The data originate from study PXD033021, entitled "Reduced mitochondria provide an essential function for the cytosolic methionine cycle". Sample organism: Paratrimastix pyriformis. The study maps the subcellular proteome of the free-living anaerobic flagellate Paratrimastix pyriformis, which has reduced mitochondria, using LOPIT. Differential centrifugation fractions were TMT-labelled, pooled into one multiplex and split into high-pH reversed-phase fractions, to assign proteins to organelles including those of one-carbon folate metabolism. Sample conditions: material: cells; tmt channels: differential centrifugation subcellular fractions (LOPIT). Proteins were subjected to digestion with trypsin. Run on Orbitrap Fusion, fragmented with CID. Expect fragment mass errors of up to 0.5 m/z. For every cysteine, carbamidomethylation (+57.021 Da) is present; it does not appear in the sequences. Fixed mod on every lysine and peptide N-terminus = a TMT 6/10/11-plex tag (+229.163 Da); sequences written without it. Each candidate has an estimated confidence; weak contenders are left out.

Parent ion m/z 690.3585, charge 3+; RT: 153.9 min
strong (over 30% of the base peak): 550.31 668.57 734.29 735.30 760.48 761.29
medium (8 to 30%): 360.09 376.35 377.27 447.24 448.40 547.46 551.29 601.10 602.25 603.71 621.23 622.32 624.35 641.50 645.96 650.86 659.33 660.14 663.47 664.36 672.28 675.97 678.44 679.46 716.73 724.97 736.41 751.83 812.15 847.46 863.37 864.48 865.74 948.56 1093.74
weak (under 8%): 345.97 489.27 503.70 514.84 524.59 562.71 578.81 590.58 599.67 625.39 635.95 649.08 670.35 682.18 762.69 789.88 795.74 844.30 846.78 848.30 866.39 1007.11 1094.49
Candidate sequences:
1. FMILPDM[+15.9949]LQNAPMFR (fair, 65%)
2. FM[+15.9949]ILPDMLQNAPMFR (speculative, 35%)
These differ only in where the modification sits.
Protein: Small nuclear ribonucleoprotein Sm D3 (PAPYR_3121, A0ABQ8UPX6); Location: 70-84; Species: Paratrimastix pyriformis; Measured neutral mass: 2068.054 Da
Assignments, assuming the first: b11++ = 760.48 | y11++ = 668.57 | y4 = 550.31 | b4 = 734.29 | y6 = 735.30 | y5 = 621.23 | y4 iso1 = 551.29 | y7 = 863.37 | y12++ or b10++ = 724.97 | y6 iso1 = 736.41 | b7++ = 547.46 | y5 iso1 = 622.32 | b8++ = 603.71 | y7 iso1 = 864.48 | y14++ = 846.78 | y9++ = 562.71